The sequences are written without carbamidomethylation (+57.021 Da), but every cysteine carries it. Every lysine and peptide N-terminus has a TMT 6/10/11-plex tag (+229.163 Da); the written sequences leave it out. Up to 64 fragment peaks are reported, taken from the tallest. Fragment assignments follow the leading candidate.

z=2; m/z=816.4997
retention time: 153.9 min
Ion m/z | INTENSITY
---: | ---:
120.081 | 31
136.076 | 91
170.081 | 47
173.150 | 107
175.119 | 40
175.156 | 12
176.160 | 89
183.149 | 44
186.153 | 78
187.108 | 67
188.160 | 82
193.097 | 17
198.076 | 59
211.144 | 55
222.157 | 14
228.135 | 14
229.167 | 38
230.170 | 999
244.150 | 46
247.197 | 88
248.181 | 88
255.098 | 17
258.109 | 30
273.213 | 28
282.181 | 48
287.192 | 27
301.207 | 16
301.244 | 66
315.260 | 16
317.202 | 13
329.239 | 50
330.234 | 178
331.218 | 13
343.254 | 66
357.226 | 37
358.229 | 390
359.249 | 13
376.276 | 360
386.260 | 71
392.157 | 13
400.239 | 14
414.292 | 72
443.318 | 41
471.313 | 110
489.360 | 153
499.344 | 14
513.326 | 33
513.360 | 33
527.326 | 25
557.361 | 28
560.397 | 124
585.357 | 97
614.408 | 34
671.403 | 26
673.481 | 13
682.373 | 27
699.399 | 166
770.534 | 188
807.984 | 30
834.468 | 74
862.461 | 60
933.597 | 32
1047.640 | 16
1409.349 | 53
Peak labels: {"376.276": "y1 +K", "489.360": "y2 +L", "560.397": "y3 +A", "673.481": "y4 +L", "770.534": "y5 +P", "933.597": "y6 +Y", "1047.640": "y7 +N", "358.229": "b1 +Q", "471.313": "b2 +L", "585.357": "b3 +N", "699.399": "b4 +N", "862.461": "b5 +Y", "359.249": "y1-NH3", "682.373": "b4-NH3", "330.234": "a1", "443.318": "a2", "557.361": "a3", "671.403": "a4", "834.468": "a5", "807.984": "p-NH3++", "183.149": "int. PL-CO", "211.144": "int. PL", "228.135": "int. LN", "282.181": "int. PLA", "392.157": "int. NNY", "136.076": "Imm-Y", "230.170": "intact tag"}
First choice: QLNNYPLALK
Reliability: confident
PTMs: only the fixed ones | Formula: C70[13C]8H128N16[15N]2O19 | Cleavages seen: 9 of 9 | Neutral mass: 1630.985 Da | Residues the ladder does not order: none

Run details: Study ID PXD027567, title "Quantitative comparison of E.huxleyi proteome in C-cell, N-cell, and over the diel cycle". Species sampled: Emiliania huxleyi. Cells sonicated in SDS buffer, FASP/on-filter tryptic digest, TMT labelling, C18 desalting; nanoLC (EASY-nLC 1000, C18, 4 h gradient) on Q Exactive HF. The proteins underwent trypsin digestion. Acquisition details: instrument Q Exactive HF, fragmentation HCD.